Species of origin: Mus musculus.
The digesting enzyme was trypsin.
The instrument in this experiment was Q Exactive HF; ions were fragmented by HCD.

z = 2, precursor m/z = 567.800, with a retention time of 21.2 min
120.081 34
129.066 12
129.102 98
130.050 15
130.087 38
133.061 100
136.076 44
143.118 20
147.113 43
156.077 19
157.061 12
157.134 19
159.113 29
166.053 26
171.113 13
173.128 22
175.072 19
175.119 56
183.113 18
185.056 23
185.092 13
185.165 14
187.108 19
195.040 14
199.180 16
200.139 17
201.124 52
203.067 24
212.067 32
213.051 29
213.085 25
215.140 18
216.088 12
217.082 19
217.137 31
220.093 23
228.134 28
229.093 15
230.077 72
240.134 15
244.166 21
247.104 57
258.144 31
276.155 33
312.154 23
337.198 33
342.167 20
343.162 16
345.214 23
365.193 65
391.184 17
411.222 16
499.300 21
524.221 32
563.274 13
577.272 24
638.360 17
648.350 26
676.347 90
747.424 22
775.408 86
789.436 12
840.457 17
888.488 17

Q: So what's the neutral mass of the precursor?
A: 1133.585 Da; that is (m/z − 1.00728) times 2.

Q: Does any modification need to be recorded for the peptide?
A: No, there is none to report.

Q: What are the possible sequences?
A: VAGHPDVVINN [almost certain]

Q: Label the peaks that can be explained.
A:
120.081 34 ?
129.066 12 ?
129.102 98 ?
130.050 15 ?
130.087 38 ?
133.061 100 y1+
136.076 44 ?
143.118 20 a2+
147.113 43 ?
156.077 19 ?
157.061 12 ?
157.134 19 ?
159.113 29 ?
166.053 26 ?
171.113 13 b2+
173.128 22 ?
175.072 19 ?
175.119 56 ?
183.113 18 ?
185.056 23 ?
185.092 13 ?
185.165 14 ?
187.108 19 ?
195.040 14 ?
199.180 16 ?
200.139 17 a3+
201.124 52 ?
203.067 24 ?
212.067 32 ?
213.051 29 ?
213.085 25 ?
215.140 18 ?
216.088 12 ?
217.082 19 ?
217.137 31 ?
220.093 23 ?
228.134 28 b3+
229.093 15 y2-H2O+
230.077 72 y2-NH3+
240.134 15 ?
244.166 21 ?
247.104 57 y2+
258.144 31 ?
276.155 33 ?
312.154 23 internal PDV
337.198 33 a4+
342.167 20 ?
343.162 16 y3-NH3+
345.214 23 ?
365.193 65 b4+
391.184 17 ?
411.222 16 internal PDVV
499.300 21 ?
524.221 32 ?
563.274 13 ?
577.272 24 b6+
638.360 17 ?
648.350 26 a7+
676.347 90 b7+
747.424 22 ?
775.408 86 b8+
789.436 12 ?
840.457 17 ?
888.488 17 b9+

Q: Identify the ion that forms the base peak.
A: The annotation at m/z 133.061 is y1+, which stands for the last residue (N), charge 1+.

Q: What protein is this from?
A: 2,4-dienoyl-CoA reductase [(3E)-enoyl-CoA-producing], mitochondrial (Decr1, Q9CQ62), residues 134 to 144.

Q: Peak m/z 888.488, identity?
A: m/z 888.488 corresponds to b9+, i.e. the first 9 residues (VAGHPDVVI), charge 1+.

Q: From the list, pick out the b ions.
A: b2, b3, b4, b6, b7, b8 and b9.